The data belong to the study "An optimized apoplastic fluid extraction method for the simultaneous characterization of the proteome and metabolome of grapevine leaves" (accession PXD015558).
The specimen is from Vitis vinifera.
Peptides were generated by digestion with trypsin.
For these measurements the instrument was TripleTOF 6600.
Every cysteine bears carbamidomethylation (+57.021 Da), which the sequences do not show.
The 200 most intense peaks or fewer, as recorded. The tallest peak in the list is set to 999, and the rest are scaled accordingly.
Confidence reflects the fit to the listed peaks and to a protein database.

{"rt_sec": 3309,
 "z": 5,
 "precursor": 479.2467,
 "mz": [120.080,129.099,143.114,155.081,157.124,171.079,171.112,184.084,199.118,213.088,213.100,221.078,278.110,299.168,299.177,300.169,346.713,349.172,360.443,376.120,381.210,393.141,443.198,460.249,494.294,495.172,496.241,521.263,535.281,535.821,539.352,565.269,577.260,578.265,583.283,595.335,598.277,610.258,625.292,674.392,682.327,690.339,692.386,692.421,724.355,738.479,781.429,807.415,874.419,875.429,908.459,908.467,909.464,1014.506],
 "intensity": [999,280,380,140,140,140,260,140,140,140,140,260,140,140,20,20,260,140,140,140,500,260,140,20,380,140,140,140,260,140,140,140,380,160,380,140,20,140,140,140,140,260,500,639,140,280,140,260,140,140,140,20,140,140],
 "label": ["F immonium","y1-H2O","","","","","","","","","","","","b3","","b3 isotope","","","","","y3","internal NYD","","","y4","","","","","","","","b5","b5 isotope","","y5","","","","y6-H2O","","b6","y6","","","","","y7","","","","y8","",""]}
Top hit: AINYDLLNNPDAVATDPTISFK
Certainty: 90%
Other possibilities: none
Mods: none | Chemical formula: C107H166N26O36 | Error: +0.5 ppm | Intensity explained: 40% | Cleavages seen: 9 of 21 | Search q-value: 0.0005 | Stretches of unproven order: A1-N3, Y4-D5, L7-A14, S20-K22